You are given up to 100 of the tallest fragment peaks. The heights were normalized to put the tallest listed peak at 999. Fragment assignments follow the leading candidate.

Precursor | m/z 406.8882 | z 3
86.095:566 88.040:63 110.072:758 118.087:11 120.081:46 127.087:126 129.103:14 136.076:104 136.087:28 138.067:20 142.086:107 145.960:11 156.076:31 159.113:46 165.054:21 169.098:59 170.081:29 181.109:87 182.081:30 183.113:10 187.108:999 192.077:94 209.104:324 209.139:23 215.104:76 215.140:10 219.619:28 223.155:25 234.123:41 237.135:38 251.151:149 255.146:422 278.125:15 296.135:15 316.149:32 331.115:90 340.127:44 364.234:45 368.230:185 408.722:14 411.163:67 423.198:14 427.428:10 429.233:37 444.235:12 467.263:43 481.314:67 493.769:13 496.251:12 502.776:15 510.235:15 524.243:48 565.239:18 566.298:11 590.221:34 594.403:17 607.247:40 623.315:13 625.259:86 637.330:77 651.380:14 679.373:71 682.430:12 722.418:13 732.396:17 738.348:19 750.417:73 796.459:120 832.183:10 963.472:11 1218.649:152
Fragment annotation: 118.087 y1, 255.146 y2, 368.230 y3, 481.314 y4, 594.403 y5, 796.459 y7, 467.263 y8^2+, 502.776 y9^2+, 215.104 b2, 423.198 b4, 510.235 b5, 625.259 b6, 738.348 b7, 237.135 y2-H2O, 493.769 y9-H2O^2+, 607.247 b6-H2O, 88.040 a1, 187.108 a2, 1218.649 precursor, 181.109 int AH-CO, 209.104 int AH, 223.155 int LH-CO, 251.151 int LH, 278.125 int AHS-H2O, 296.135 int AHS, 316.149 int SDL, 340.127 int HSD, 364.234 int ILH, 411.163 int AHSD, 429.233 int SDLI, 86.095 imm L/I, 110.072 imm H
Candidate: DVAHSDLILHV
ID confidence: 0.99
Close rivals: nothing close
Elemental formula: C54H87N15O17; Calculated monoisotopic mass: 1217.6404 Da; Matched intensity: 76%; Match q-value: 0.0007; From protein: Putative GTP-binding protein 6 (GTPBP6, O43824); Observed mass: 1217.643 Da; Residues whose order the peaks leave open: D1-V2

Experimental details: Species: Homo sapiens. Sample conditions: extract: MHC class I immunoprecipitated peptides. The peptides under study were measured in the absence of a protease digestion step. Acquisition instrument: orbitrap.